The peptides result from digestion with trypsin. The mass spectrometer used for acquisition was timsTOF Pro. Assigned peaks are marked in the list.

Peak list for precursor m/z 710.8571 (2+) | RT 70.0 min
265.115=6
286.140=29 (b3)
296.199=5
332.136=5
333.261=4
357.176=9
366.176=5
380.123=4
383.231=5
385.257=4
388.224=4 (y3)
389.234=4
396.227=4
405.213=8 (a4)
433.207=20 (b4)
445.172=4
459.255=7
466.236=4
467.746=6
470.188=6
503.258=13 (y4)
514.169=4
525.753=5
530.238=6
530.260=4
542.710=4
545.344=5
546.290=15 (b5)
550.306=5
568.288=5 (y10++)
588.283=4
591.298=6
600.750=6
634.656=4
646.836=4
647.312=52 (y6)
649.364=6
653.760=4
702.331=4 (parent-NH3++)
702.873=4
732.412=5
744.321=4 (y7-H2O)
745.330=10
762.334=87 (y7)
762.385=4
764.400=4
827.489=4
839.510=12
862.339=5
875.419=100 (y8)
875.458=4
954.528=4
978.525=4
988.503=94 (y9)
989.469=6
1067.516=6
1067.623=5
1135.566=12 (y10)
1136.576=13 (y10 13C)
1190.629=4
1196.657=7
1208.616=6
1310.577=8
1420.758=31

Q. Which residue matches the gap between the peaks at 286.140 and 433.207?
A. The spacing of 147.067 matches phenylalanine (F), whose residue mass is 147.068.

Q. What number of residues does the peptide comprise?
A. 13 residues long.

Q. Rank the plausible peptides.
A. {"DVAFLIDGSDNVR": "99%"}

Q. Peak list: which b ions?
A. b3, b4 and b5.

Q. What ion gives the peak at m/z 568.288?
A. That's y10++ at m/z 568.288, in other words the last 10 residues (FLIDGSDNVR), charge 2+.

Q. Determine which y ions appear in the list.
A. y3, y4, y6, y7, y8, y9 and y10.